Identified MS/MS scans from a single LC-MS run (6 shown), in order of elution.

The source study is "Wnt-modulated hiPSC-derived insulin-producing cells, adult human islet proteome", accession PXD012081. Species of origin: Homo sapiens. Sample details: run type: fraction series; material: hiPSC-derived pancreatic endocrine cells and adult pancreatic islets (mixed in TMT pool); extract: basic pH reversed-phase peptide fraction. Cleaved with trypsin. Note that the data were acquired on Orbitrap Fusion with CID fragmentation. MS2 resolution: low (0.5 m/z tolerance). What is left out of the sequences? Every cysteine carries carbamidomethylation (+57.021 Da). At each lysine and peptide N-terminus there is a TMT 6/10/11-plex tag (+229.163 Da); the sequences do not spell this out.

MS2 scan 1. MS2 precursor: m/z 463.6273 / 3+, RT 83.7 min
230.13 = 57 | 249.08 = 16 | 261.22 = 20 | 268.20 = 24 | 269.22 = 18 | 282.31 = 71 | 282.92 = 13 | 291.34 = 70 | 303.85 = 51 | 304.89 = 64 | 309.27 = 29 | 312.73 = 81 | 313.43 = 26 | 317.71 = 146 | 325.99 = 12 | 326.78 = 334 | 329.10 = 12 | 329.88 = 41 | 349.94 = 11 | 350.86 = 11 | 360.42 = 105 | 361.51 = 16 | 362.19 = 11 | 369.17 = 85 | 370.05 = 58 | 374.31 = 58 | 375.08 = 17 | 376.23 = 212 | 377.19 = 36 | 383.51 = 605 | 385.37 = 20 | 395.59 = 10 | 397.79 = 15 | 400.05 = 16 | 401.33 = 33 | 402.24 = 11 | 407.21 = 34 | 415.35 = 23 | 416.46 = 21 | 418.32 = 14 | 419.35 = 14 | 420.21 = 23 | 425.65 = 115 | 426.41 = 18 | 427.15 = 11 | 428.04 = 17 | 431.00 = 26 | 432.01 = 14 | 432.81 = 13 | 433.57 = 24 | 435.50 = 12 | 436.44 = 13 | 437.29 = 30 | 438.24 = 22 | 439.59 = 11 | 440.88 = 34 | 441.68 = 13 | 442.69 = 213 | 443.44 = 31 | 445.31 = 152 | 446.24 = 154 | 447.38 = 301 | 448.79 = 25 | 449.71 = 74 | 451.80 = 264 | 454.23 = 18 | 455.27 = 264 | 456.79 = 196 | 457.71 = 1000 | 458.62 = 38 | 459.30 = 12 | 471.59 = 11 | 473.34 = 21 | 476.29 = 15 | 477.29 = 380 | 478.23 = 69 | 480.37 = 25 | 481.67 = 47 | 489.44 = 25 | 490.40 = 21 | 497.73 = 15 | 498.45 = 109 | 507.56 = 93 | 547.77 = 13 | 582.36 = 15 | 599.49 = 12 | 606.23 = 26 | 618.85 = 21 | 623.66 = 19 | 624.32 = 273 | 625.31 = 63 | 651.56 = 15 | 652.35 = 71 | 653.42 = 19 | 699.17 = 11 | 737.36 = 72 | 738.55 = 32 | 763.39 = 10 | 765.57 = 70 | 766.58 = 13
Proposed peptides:
  LHTALFTK 99%
Modified residues: only the fixed ones
Bond coverage: 5 of 7
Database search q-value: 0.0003
Measured neutral mass: 1387.860 Da
Ions assigned: 376.23 (y1); 477.29 (y2); 624.32 (y3); 312.73 (y3++); 737.36 (y4); 369.17 (y4++); 455.27 (y6++); 480.37 (b2); 652.35 (b4); 326.78 (b4++); 383.51 (b5++); 456.79 (b6++); 507.56 (b7++); 360.42 (y4-H2O++); 446.24 (y6-H2O++); 317.71 (b4-H2O++); 498.45 (b7-H2O++); 457.71 (prec-H2O+++); 377.19 (y1 iso1); 478.23 (y2 iso1); 625.31 (y3 iso1); 653.42 (b4 iso1); 738.55 (y4 iso1)

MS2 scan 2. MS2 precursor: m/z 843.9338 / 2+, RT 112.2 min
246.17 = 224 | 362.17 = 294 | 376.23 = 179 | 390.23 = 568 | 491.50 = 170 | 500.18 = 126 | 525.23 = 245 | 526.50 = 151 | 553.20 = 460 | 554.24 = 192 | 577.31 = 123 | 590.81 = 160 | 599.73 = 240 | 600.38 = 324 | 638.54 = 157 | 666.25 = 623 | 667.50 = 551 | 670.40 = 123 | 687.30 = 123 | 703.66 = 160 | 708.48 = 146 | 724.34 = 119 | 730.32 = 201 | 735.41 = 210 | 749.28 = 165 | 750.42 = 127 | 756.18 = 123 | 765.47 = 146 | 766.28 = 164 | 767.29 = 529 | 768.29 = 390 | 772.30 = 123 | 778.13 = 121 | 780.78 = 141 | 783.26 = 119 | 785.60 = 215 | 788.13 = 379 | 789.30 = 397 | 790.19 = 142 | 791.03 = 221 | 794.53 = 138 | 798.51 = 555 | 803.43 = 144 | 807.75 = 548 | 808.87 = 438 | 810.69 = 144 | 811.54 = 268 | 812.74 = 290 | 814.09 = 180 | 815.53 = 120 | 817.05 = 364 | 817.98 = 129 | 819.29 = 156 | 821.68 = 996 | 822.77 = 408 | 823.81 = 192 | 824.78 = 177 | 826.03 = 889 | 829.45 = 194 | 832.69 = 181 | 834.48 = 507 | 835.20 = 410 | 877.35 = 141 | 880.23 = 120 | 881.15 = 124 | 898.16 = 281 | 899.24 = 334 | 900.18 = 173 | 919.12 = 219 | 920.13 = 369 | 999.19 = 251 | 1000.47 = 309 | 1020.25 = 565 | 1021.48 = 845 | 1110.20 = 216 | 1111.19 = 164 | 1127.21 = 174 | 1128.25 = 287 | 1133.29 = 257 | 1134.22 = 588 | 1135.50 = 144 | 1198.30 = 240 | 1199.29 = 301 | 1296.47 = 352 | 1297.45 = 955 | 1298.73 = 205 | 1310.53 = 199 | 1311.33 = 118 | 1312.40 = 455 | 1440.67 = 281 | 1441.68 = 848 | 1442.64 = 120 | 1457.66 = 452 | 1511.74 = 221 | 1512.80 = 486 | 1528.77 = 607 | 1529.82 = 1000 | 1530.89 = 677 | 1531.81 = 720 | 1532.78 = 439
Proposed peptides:
  CYLTMTQALEAR picked at isotope +1 90%
Modified residues: only the fixed ones
Bond coverage: 7 of 11
Measured neutral mass: 1685.853 Da (M+1 peak)
Ions assigned: 246.17 (y2); 687.30 (y6); 1020.25 (y9); 1296.47 (y11); 390.23 (b1); 553.20 (b2); 666.25 (b3); 767.29 (b4); 1440.67 (b10); 1511.74 (b11); 749.28 (b4-H2O); 362.17 (a1); 525.23 (a2); 834.48 (prec-H2O++); 554.24 (b2 iso1)

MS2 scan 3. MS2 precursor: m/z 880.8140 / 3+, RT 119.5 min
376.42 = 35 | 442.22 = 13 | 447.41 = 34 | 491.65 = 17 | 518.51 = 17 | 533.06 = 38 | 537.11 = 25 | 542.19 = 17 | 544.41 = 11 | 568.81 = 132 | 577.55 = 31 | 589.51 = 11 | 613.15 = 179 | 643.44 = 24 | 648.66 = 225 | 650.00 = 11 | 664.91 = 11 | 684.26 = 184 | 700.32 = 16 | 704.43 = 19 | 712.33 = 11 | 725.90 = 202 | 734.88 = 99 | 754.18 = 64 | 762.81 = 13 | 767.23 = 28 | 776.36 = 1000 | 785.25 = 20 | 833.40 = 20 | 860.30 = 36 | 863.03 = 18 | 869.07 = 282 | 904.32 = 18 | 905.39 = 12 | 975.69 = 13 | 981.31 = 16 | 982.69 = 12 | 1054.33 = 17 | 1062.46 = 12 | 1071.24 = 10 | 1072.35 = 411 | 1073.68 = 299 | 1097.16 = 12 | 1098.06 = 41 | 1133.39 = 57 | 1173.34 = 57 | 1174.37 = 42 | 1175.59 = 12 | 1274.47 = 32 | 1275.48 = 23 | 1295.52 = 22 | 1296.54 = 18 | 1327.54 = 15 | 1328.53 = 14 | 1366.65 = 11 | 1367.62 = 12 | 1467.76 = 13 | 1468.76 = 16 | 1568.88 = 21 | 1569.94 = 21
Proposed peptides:
  QADVPAAVTAAAATTPAAEDAAAK 99%
Modified residues: only the fixed ones
Bond coverage: 9 of 23
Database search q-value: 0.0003
Measured neutral mass: 2639.420 Da
Ions assigned: 376.42 (y1); 447.41 (y2); 1072.35 (y9); 1173.34 (y10); 1274.47 (y11); 643.44 (b4); 613.15 (b11++); 1295.52 (b12); 648.66 (b12++); 684.26 (b13++); 734.88 (b14++); 1568.88 (b15); 869.07 (b17++); 776.36 (b15-H2O++); 725.90 (b14-H2O++ or b14-NH3++); 1174.37 (y10 iso1); 1275.48 (y11 iso1); 1296.54 (b12 iso1); 1569.94 (b15 iso1)

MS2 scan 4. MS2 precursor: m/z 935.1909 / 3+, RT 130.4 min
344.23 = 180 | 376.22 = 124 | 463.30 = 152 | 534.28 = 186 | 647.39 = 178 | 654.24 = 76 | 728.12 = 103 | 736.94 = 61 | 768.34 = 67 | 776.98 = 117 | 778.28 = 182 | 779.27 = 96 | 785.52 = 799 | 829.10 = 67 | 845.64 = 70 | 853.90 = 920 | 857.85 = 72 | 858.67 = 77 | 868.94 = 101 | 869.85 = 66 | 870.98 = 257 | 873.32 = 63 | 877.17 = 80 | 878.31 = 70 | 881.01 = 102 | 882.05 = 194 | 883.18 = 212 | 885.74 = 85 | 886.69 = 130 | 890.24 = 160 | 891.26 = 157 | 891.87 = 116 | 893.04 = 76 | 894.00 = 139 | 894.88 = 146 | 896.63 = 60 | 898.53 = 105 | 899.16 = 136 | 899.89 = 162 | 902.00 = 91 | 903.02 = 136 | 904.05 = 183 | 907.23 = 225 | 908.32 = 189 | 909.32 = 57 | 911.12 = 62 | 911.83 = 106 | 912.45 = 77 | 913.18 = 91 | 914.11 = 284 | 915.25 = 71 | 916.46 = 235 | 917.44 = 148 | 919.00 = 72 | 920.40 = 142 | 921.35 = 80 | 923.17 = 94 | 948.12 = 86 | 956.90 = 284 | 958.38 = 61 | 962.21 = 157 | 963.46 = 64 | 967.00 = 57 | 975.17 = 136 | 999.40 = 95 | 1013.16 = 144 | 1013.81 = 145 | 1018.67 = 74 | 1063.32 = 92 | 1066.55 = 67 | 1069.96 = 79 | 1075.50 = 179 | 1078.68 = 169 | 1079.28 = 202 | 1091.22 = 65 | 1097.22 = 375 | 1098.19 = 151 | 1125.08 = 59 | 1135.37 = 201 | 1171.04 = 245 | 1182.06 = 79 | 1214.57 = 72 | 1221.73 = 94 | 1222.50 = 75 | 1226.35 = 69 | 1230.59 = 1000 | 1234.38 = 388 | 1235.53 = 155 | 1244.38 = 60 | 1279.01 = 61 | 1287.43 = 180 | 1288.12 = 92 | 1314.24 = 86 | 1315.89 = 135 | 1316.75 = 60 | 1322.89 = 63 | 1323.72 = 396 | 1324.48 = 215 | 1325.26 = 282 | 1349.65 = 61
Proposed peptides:
  NPNVNLTDKDGNTALMIASK 99%
Modified residues: only the fixed ones
Bond coverage: 15 of 19
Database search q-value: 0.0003
Measured neutral mass: 2802.551 Da
Ions assigned: 376.22 (y1); 463.30 (y2); 534.28 (y3); 647.39 (y4); 778.28 (y5); 1063.32 (y8); 1234.38 (y10); 1349.65 (y11); 853.90 (y12++); 1018.67 (y15++); 1075.50 (y16++); 1125.08 (y17++); 1182.06 (y18++); 1230.59 (y19++); 344.23 (b1); 654.24 (b4); 768.34 (b5); 1097.22 (b8); 785.52 (b10++); 870.98 (b12++); 956.90 (b14++); 1135.37 (b17++); 1171.04 (b18++); 1214.57 (b19++); 873.32 (y6-H2O); 962.21 (y14++ or y7); 1079.28 (b16++ or b8-H2O); 779.27 (y5 iso1); 1098.19 (b8 iso1); 1235.53 (y10 iso1)

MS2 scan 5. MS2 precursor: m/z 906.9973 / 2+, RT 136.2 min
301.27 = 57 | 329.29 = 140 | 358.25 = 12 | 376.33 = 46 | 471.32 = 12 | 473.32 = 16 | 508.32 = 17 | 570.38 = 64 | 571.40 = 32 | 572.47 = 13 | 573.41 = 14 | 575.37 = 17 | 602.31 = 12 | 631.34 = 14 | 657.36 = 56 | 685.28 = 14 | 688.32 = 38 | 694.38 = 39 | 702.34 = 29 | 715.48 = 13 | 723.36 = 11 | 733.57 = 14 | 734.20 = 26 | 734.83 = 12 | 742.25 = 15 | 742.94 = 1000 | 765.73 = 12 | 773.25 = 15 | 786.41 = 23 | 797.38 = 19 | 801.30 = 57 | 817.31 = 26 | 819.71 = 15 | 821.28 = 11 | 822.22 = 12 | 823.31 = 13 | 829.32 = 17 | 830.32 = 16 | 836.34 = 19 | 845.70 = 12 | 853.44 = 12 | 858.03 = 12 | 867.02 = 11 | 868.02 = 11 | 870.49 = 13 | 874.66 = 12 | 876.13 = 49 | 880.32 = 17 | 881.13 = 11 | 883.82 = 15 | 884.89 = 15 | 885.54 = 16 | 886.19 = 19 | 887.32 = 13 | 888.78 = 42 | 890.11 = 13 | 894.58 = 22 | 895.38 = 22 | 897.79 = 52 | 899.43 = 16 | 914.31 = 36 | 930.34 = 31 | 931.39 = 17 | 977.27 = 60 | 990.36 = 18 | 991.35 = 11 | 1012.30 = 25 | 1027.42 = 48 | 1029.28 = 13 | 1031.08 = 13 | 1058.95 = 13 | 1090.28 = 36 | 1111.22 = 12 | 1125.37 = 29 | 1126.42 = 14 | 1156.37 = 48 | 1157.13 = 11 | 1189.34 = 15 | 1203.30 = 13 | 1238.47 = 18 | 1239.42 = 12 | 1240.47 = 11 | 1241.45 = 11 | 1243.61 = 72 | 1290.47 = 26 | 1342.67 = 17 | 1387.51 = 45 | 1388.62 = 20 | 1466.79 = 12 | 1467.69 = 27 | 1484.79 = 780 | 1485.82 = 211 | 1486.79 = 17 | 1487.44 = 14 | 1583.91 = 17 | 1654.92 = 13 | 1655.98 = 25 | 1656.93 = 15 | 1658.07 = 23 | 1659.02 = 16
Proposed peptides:
  VPPSLLCEINTNAR 99%
Modified residues: only the fixed ones
Bond coverage: 7 of 13
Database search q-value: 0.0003
Measured neutral mass: 1811.980 Da
Ions assigned: 688.32 (y6); 817.31 (y7); 977.27 (y8); 1090.28 (y9); 1290.47 (y11); 1387.51 (y12); 694.38 (y12++); 1484.79 (y13); 742.94 (y13++); 329.29 (b1); 1125.37 (b8); 1467.69 (y13-NH3); 301.27 (a1); 897.79 (prec-H2O++); 1126.42 (b8 iso1); 1388.62 (y12 iso1); 1485.82 (y13 iso1)

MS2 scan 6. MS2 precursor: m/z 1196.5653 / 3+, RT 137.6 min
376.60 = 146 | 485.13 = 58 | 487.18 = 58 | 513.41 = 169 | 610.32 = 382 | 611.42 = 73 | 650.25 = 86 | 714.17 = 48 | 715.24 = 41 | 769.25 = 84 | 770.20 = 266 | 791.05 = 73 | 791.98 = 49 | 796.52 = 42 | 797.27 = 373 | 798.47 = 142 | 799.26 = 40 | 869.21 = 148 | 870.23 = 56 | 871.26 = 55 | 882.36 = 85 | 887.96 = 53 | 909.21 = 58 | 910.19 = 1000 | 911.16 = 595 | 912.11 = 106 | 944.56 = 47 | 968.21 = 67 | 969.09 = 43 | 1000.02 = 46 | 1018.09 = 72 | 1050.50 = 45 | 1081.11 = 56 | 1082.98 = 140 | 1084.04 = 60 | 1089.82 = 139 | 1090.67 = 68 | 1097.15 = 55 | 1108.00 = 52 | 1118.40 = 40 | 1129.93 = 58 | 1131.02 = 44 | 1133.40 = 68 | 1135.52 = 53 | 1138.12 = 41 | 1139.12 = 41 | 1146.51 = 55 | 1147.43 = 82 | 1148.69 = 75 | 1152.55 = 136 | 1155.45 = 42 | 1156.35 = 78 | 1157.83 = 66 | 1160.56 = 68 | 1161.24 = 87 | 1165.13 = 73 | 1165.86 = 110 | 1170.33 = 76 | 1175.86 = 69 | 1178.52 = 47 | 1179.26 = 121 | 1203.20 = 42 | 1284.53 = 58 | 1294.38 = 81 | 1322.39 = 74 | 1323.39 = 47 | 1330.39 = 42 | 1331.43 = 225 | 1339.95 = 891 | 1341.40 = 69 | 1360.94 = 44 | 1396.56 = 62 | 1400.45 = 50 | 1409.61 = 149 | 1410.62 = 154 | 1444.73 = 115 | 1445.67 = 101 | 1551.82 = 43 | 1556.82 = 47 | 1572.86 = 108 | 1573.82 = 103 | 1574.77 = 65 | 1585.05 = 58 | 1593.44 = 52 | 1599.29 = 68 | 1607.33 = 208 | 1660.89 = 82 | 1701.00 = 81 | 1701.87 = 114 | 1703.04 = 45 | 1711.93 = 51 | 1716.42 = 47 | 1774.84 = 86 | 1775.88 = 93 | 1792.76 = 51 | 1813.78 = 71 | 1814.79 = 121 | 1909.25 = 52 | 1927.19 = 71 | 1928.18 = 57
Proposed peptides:
  EQYFIPGTEDYQLNSECNSDVVCPHK 99%
Modified residues: only the fixed ones
Bond coverage: 16 of 25
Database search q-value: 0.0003
Measured neutral mass: 3586.674 Da
Ions assigned: 513.41 (y2); 610.32 (y3); 770.20 (y4); 869.21 (y5); 1284.53 (y9); 1444.73 (y10); 1660.89 (y12); 1774.84 (y13); 944.56 (y14++); 1089.82 (y16++); 1147.43 (y17++); 1339.95 (y21++); 487.18 (b2); 650.25 (b3); 797.27 (b4); 910.19 (b5); 1572.86 (b11); 1701.00 (b12); 1813.78 (b13); 1152.55 (b17++ or y8-H2O); 1409.61 (b10 or b22++); 611.42 (y3 iso1); 870.23 (y5 iso1); 911.16 (b5 iso1); 1445.67 (y10 iso1); 1775.88 (y13 iso1)